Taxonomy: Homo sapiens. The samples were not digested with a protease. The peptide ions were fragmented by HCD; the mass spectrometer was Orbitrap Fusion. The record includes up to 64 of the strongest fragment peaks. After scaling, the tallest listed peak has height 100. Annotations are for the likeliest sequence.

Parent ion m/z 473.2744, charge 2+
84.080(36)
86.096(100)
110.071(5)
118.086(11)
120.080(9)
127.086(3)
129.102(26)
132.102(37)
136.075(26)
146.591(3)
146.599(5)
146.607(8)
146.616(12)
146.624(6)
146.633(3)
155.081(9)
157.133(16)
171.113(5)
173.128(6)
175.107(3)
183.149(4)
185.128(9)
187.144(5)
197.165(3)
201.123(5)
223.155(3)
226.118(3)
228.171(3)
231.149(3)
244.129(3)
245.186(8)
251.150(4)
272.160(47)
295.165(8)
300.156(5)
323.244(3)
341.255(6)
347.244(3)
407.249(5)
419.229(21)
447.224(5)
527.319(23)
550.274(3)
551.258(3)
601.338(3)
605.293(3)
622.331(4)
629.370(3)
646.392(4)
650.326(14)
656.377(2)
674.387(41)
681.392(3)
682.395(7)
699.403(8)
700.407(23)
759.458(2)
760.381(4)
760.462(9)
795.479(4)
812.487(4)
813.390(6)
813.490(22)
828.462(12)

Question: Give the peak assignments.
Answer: y1+ at 118.086 | y2+ at 175.107 | y3+ at 272.160 | y4+ at 419.229 | y6+ at 605.293 | b2+ at 228.171 | b3+ at 341.255 | b5+ at 527.319 | b6+ at 674.387 | b8+ at 828.462 | b3-H2O+ at 323.244 | b6-H2O+ at 656.377 | a6+ at 646.392 | internal PG-CO at 127.086 | internal PG at 155.081 | internal IG at 171.113 | internal IGE at 300.156 | internal IGEF at 447.224 | imm K-NH3 at 84.080 | imm L/I at 86.096 | imm F at 120.080

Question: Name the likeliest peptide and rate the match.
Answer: KVIGEFPGV
Probability: 0.99

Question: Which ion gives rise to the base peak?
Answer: m/z 86.096 is identified as imm L/I, representing the immonium ion of leucine or isoleucine.

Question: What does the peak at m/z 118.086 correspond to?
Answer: The peak at m/z 118.086 is assigned to y1+, which represents the last residue (V), charge 1+.

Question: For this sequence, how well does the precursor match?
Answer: Theoretical m/z 473.2738; mass error +1.2 ppm.